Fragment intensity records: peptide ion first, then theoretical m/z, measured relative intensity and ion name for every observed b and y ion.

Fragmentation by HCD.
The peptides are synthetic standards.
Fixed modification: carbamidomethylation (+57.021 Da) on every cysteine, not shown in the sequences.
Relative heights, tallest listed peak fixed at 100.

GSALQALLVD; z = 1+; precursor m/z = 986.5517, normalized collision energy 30
216.0979 20 b3
329.1819 62 b4
457.2405 25 b5
528.2776 81 b6
641.3617 100 b7
754.4457 40 b8

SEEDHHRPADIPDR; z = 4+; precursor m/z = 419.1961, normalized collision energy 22
175.1190 12 y1
194.1030 37 y3++
217.0819 20 b2
290.1459 9 y2
299.6088 1 b5++
359.5247 6 y9+++
387.1987 84 y3
392.1672 48 b10+++
405.2110 33 y10+++
429.8619 1 b11+++
443.5533 7 y11+++
461.1514 3 b4
470.2540 4 y8++
486.5675 100 y12+++
500.2827 6 y4
529.5817 57 y13+++
538.7834 13 y9++
587.7473 94 b10++
598.2103 1 b5
644.2892 23 b11++
783.3995 1 y7

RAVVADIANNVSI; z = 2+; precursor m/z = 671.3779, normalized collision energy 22
132.1019 3 y1
219.1339 33 y2
318.2024 4 y3
327.2139 3 b3
363.2189 3 b7++
398.7374 5 b8++
426.2823 5 b4
432.2453 2 y4
455.7589 8 b9++
497.3195 5 b5
512.7803 91 b10++
546.2882 3 y5
562.3146 100 b11++
605.8306 34 b12++
612.3464 5 b6
617.3253 4 y6
725.4304 16 b7
796.4676 14 b8
910.5105 10 b9
1024.5535 25 b10
1123.6218 29 b11

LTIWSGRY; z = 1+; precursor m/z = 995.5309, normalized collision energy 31
215.1390 44 b2
328.2231 27 b3
338.1823 11 y2
395.2037 16 y3
482.2358 20 y4
514.3024 34 b4
601.3344 20 b5
668.3151 17 y5
814.4570 100 b7

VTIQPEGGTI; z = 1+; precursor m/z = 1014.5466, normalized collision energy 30
201.1234 6 b2
442.2660 8 b4
573.2878 100 y6
701.3464 5 y7
814.4305 2 y8
883.4520 2 b9

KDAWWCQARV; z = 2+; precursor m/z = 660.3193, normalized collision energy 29
244.1292 29 b2
274.1874 6 y2
315.1663 24 b3
345.2245 12 y3
501.2456 18 b4
601.7798 18 b9++
633.3137 59 y5
687.3250 12 b5
819.3930 100 y6
1005.4724 41 y7
1076.5094 53 y8
1191.5364 59 y9

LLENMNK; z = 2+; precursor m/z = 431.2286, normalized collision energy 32
147.1128 22 y1
227.1754 27 b2
261.1557 46 y2
374.6866 2 y6++
392.1962 23 y3
506.2391 31 y4
601.3014 22 b5
635.2817 100 y5
748.3658 59 y6

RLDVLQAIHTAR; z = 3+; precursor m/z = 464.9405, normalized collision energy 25
175.1190 7 y1
242.6350 74 y4++
246.1561 7 y2
299.1770 24 y5++
299.1896 12 b5++
334.6956 20 y6++
347.2037 42 y3
363.2189 46 b6++
385.2194 15 b3
398.7374 37 b7++
455.2794 5 b8++
484.2627 100 y4
484.2878 14 b4
504.8011 7 y9++
523.8089 15 b9++
562.3146 1 y10++
574.3328 4 b10++
597.3719 30 b5
609.8513 2 b11++
618.8566 3 y11++
668.3839 32 y6
725.4304 20 b6
796.4676 43 b7
909.5516 17 b8

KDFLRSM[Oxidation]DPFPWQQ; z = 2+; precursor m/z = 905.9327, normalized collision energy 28
147.0764 9 y1
244.1292 8 b2
275.1350 25 y2
391.1976 2 b3
461.2143 6 y3
504.2816 2 b4
505.2422 3 b8++
553.7686 3 b9++
558.2671 100 y4
627.3028 14 b10++
660.3828 8 b5
675.8292 13 b11++
705.3355 5 y5
710.8375 3 y11++
747.4148 2 b6
768.8688 19 b12++
784.3718 3 y12++
802.3882 41 y6
832.8981 67 b13++
894.4502 5 b7
917.4152 3 y7
1009.4772 58 b8
1253.5983 57 b10
1307.5837 2 y10
1350.6511 2 b11
1536.7303 4 b12

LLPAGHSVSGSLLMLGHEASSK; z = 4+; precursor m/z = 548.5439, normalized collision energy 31
147.1128 8 y1
227.1754 44 b2
234.1448 8 y2
321.1768 7 y3
329.6614 10 y6++
358.1721 13 y7++
392.2140 12 y4
414.7141 19 y8++
472.9099 1 y14+++
480.2344 24 y9++
503.7694 32 b11++
521.2566 13 y5
536.7764 18 y10++
580.6297 7 y17+++
593.3184 7 y11++
599.6368 11 y18+++
623.3159 16 y19+++
636.8345 6 y12++
655.6668 100 y20+++
658.3155 18 y6
665.3452 11 y13++
708.8612 33 y14++
715.3369 73 y7
758.3954 6 y15++
801.9114 10 y16++
828.4210 45 y8
870.4409 3 y17++
898.9516 5 y18++
934.4702 3 y19++
959.4615 40 y9
1006.5316 22 b11
1072.5455 12 y10
1416.7151 1 y14

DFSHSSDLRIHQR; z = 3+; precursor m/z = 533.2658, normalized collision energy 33
175.1190 5 y1
263.1026 5 b2
303.1775 1 y2
411.7565 100 y6++
440.2365 4 y3
487.1936 2 b4
512.7859 5 y8++
553.3205 3 y4
556.3020 31 y9++
574.2256 2 b5
624.8314 18 y10++
661.2576 1 b6
668.3475 30 y11++
776.2845 8 b7

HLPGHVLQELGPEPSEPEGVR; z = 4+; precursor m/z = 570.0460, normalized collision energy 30
175.1190 8 y1
251.1503 42 b2
252.1501 6 b7+++
271.6453 4 b5++
279.1557 30 y5++
321.1795 8 b6++
331.2088 14 y3
377.7216 4 b7++
435.7194 53 y8++
441.7509 15 b8++
460.2514 11 y4
506.2722 53 b9++
542.2834 6 b5
557.3042 100 y5
562.8142 17 b10++
591.3250 68 b11++
639.8513 5 b12++
641.3518 9 b6
686.3468 17 y6
704.3726 24 b13++
754.4359 7 b7
773.3788 27 y7
796.4150 1 b15++
870.4316 66 y8
882.4944 4 b8
999.4742 3 y9
1011.5370 9 b9
1124.6211 9 b10
1181.6426 8 b11
1407.7379 2 b13

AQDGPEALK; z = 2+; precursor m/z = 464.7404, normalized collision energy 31
147.1128 17 y1
200.1030 37 b2
260.1969 14 y2
279.1683 4 y5++
307.6790 3 y6++
315.1299 5 b3
331.2340 19 y3
460.2766 3 y4
557.3293 12 y5
614.3508 50 y6
729.3777 100 y7

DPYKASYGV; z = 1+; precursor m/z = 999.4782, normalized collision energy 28
213.0870 13 b2
376.1503 39 b3
504.2453 34 b4
575.2824 67 b5
624.3351 49 y6
662.3144 33 b6
787.3985 22 y7
825.3777 52 b7
884.4512 100 y8